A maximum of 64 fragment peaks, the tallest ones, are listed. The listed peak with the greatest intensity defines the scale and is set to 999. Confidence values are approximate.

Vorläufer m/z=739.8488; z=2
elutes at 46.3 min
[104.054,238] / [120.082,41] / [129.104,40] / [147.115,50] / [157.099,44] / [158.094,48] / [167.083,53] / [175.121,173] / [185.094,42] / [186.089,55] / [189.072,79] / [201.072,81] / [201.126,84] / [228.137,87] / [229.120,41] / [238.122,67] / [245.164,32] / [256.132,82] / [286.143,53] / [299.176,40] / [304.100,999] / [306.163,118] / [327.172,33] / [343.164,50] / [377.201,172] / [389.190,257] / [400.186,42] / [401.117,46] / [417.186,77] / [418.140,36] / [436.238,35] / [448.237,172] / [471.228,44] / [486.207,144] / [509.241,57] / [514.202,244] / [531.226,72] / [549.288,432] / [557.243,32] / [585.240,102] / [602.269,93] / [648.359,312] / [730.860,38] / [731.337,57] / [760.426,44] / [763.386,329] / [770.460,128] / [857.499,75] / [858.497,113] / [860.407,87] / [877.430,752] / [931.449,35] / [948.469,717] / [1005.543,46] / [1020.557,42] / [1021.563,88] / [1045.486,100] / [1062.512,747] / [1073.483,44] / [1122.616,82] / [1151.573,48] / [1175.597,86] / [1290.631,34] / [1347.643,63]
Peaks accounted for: {"y1 +R": 175.12, "y2 +M": 306.16, "y3 +A": 377.20, "y4 +A": 448.24, "y5 +T": 549.29, "y6 +V": 648.36, "y7 +D": 763.39, "y8 +N": 877.43, "y9 +A": 948.47, "y10 +N": 1062.51, "y11 +L": 1175.60, "y12 +D": 1290.63, "y13 +G": 1347.64, "b2 +MG": 189.07, "b3 +D": 304.10, "b4 +L": 417.19, "b5 +N": 531.23, "b6 +A": 602.27, "y1-NH3": 158.09, "y8-NH3": 860.41, "y9-NH3": 931.45, "y10-NH3": 1045.49, "b5-NH3": 514.20, "b6-NH3": 585.24, "a4": 389.19, "precursor-NH3++": 731.34, "int. NA": 186.09, "int. VT": 201.13, "int. DL": 229.12, "int. GDL": 286.14, "int. LNA": 299.18, "int. DLN": 343.16, "int. GDLN": 400.19, "imm(M)": 104.05}
Candidates, best first:
1) MGDLNANDVTAAMR | 99%
Mods: none
Molecular formula: C58H99N19O22S2
Bond coverage: 13 of 13
Probably mixed in: IGGQTYSPGSALGLR [z=2] - b3 228.14, y8 770.46, y9 857.50, y10 1020.56

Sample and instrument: Conditions of this sample: material: bacterial cells; medium: meat simulation medium; time: exponential growth phase. Digestion was done with trypsin. Fragment spectra were generated by HCD and measured on Q Exactive HF-X.